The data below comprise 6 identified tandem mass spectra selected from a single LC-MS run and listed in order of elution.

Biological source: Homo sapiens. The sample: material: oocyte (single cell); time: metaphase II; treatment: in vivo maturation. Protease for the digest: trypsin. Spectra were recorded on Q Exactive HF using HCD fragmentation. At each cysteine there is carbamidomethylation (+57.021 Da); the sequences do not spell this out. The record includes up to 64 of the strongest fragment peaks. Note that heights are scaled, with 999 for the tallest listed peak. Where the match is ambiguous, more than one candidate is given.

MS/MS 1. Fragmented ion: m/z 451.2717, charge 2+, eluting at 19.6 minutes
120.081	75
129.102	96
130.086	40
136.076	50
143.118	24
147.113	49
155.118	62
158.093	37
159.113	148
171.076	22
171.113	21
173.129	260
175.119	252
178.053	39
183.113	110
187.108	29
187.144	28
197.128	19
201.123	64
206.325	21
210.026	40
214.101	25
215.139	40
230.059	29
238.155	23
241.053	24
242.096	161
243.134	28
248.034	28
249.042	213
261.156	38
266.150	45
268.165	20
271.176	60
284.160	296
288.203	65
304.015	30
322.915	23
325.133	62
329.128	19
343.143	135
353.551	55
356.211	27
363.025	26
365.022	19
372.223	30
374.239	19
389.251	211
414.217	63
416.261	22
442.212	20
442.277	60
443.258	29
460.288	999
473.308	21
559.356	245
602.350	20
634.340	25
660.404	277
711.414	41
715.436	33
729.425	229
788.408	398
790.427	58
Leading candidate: SVIEVINK
Posterior probability: 90%
Molecular formula: C40H72N10O13
Intensity explained: 9%
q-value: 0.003
Precursor neutral mass: 900.529 Da
Labelled peaks: 129.102 -> y1-H2O, 130.086 -> y1-NH3, 147.113 -> y1, 159.113 -> a2, 187.108 -> b2, 261.156 -> y2, 374.239 -> y3, 473.308 -> y4, 602.350 -> y5, 715.436 -> y6

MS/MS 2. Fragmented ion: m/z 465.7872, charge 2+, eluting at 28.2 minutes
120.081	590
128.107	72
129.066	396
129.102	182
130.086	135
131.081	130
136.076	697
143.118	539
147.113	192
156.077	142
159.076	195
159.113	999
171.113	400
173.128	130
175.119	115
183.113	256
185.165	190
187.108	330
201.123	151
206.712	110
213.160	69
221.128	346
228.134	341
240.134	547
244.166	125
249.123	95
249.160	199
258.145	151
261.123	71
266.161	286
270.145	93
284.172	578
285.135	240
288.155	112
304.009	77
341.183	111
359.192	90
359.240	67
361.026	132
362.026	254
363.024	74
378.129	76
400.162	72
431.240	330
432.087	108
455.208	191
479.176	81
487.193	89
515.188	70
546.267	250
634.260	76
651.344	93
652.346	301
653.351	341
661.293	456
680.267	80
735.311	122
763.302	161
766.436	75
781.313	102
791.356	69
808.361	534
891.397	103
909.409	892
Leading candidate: LVTPYIPK
Posterior probability: 85%
Molecular formula: C46H75N9O11
Intensity explained: 11%
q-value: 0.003
Precursor neutral mass: 929.560 Da
Labelled peaks: 129.102 -> y1-H2O, 130.086 -> y1-NH3, 136.076 -> imm. Y, 147.113 -> y1, 185.165 -> a2, 213.160 -> b2, 244.166 -> y2, 766.436 -> b7-H2O
Probably co-isolated: GAVASVTFDDFHK (3+, m/z 465.23): 129.066 -> b2, 228.134 -> b3, 284.172 -> y2, 431.240 -> y3, 546.267 -> y4, 661.293 -> y5, 808.361 -> y6, 909.409 -> y7

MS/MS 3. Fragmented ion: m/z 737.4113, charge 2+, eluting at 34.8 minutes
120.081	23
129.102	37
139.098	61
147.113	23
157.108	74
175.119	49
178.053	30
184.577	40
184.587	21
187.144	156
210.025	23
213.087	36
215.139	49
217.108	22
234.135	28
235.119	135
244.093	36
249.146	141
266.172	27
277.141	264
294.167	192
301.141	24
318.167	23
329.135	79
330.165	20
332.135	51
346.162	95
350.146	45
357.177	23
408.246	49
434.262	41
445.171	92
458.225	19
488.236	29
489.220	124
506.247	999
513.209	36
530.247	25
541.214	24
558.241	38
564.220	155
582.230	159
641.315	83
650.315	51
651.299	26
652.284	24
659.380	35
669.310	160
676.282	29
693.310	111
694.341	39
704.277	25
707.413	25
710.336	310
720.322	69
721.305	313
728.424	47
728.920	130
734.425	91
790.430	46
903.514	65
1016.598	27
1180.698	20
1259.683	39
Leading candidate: TIDQLLADESLKK
Posterior probability: 90%
Molecular formula: C64H112N16O23
Intensity explained: 9%
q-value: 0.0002
Precursor neutral mass: 1472.808 Da
Labelled peaks: 129.102 -> y1-H2O, 147.113 -> y1, 187.144 -> a2, 215.139 -> b2, 330.165 -> b3, 458.225 -> b4, 790.430 -> y7, 903.514 -> y8, 1016.598 -> y9, 1259.683 -> y11

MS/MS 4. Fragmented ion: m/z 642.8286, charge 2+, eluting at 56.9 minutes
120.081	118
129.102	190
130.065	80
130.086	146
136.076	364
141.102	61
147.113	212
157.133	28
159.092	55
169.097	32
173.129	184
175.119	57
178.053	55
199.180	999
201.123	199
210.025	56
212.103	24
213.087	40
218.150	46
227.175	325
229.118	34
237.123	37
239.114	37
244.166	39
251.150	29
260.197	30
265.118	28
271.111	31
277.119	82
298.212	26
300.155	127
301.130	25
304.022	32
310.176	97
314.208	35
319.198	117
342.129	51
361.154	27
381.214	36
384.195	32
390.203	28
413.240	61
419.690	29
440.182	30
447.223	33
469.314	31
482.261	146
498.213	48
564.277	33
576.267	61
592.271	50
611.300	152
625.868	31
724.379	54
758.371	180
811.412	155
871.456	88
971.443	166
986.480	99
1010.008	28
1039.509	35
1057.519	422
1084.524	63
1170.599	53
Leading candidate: SLLCSLICYR
Posterior probability: 99%
Molecular formula: C55H93N15O16S2
Intensity explained: 24%
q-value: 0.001
Precursor neutral mass: 1283.643 Da
Labelled peaks: 136.076 -> imm. Y, 173.129 -> a2, 175.119 -> y1, 201.123 -> b2, 314.208 -> b3, 361.154 -> int. LCS, 498.213 -> y3, 611.300 -> y4, 724.379 -> y5, 811.412 -> y6, 971.443 -> y7, 1084.524 -> y8

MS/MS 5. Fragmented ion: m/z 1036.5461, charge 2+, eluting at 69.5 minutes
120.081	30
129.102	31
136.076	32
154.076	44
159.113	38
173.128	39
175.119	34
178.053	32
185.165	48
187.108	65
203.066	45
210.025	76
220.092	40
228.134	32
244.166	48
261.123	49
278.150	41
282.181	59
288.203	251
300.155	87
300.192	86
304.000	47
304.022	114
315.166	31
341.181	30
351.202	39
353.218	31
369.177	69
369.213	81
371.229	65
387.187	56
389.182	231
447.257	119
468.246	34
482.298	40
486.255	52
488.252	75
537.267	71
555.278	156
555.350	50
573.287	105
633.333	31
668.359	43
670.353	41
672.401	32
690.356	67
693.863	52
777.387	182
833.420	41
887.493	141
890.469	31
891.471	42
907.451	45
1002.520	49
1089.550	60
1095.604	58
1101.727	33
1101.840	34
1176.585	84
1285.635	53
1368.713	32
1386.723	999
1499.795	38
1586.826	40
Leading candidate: SVIADSIPLSSDGSAVVADLR
Posterior probability: 99%
Molecular formula: C88H150N24O33
Intensity explained: 56%
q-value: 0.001
Precursor neutral mass: 2071.078 Da
Labelled peaks: 159.113 -> a2, 175.119 -> y1, 187.108 -> b2, 203.066 -> int. DS, 282.181 -> b3-H2O, 288.203 -> y2, 300.155 -> int. IAD, 300.192 -> b3, 315.166 -> int. GSAV, 353.218 -> b4-H2O, 371.229 -> b4, 387.187 -> int. IADS, 468.246 -> b5-H2O, 486.255 -> b5, 555.278 -> b6-H2O, 573.287 -> b6, 668.359 -> b7-H2O, 672.401 -> y6, 693.863 -> y14++, 887.493 -> y9, 1002.520 -> y10, 1089.550 -> y11, 1176.585 -> y12, 1368.713 -> y14-H2O, 1386.723 -> y14, 1499.795 -> y15, 1586.826 -> y16

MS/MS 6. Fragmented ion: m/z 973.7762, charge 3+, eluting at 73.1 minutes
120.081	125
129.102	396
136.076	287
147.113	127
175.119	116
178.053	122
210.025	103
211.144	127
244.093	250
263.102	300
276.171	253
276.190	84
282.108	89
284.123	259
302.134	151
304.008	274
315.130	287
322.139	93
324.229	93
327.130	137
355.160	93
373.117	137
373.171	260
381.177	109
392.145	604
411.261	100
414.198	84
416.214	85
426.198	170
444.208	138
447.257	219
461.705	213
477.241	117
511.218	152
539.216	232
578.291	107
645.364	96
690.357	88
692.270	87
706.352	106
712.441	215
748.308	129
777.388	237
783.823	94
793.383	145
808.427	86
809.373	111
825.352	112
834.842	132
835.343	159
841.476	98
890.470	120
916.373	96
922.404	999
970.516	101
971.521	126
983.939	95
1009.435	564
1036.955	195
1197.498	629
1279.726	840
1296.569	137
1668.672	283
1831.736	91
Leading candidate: DSVAAPLLSAYYPDCVGMSPSCTSTNR
Posterior probability: 99%
Molecular formula: C122H191N33O44S3
Intensity explained: 47%
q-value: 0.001
Precursor neutral mass: 2918.307 Da
Labelled peaks: 136.076 -> imm. Y, 175.119 -> y1, 284.123 -> b3-H2O, 302.134 -> b3, 322.139 -> int. SAY, 324.229 -> int. PLL, 355.160 -> b4-H2O, 373.117 -> int. PDC, 373.171 -> b4, 411.261 -> int. PLLS, 416.214 -> a5, 426.198 -> b5-H2O, 444.208 -> b5, 461.705 -> y8++, 477.241 -> y4, 539.216 -> int. YYPD, 578.291 -> y5, 645.364 -> int. PLLSAY, 825.352 -> y7, 834.842 -> y15++, 835.343 -> y15++ iso1, 916.373 -> y16++, 922.404 -> y8, 1009.435 -> y9, 1197.498 -> y11, 1296.569 -> y12, 1668.672 -> y15, 1831.736 -> y16